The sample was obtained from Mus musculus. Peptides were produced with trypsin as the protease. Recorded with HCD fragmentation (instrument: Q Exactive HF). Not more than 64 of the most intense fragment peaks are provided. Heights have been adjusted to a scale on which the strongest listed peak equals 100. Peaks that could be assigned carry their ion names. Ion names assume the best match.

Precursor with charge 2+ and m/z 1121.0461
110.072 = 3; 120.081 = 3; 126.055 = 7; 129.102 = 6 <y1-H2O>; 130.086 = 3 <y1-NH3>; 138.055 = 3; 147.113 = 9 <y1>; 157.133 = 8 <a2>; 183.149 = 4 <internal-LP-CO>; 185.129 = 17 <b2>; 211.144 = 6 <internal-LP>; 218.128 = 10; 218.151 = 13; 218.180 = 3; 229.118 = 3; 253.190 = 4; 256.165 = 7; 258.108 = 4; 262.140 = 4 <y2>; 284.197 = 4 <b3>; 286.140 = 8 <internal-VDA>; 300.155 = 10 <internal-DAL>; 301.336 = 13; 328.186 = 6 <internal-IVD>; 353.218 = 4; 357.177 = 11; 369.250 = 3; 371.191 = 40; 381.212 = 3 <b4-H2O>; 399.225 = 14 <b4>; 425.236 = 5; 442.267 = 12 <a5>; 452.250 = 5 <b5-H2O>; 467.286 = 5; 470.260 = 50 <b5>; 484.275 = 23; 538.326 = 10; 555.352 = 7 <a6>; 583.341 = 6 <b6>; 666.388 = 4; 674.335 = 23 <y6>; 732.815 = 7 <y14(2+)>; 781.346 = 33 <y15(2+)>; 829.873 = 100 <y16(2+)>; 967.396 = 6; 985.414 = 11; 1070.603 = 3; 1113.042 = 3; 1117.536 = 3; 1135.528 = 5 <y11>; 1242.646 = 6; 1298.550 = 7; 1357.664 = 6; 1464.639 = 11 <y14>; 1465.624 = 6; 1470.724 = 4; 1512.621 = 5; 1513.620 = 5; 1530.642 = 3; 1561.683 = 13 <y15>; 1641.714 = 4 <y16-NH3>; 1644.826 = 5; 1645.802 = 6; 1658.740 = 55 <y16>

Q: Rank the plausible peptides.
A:
1) AIVDALPPPCESACSLPTDVDK, 99%

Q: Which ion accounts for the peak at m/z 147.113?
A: You are looking at y1 at m/z 147.113, which corresponds to the last residue (K), charge 1+.

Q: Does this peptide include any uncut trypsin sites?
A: No missed sites.

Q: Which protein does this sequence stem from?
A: Inorganic pyrophosphatase (Ppa1, Q9D819), residues 261 to 282.